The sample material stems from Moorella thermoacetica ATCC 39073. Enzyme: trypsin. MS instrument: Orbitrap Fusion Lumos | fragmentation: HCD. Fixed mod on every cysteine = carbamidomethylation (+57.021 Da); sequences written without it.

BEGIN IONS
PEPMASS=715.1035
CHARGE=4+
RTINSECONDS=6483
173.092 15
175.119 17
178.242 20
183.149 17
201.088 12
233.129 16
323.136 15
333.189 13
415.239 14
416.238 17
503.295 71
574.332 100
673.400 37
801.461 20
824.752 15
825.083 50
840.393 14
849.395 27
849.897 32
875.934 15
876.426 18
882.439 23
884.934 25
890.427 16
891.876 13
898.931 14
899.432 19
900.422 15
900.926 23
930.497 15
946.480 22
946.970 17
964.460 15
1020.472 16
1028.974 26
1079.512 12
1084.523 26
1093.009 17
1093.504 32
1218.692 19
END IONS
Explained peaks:
- 175.119: y1 +R
- 333.189: y3 +TG
- 503.295: y5 +GL
- 574.332: y6 +A
- 673.400: y7 +V
- 801.461: y8 +Q
- 882.439: y17^2
- 201.088: b2 +EA
- 173.092: a2
Candidate peptides:
* EAANPYYLATPGIVAQVMEQVAGLTGR with a calcium ion in place of two protons (+37.947 Da); the site is not settled (prob. 40%)
* something else (prob. 60%)
Observed mass: 2856.385 Da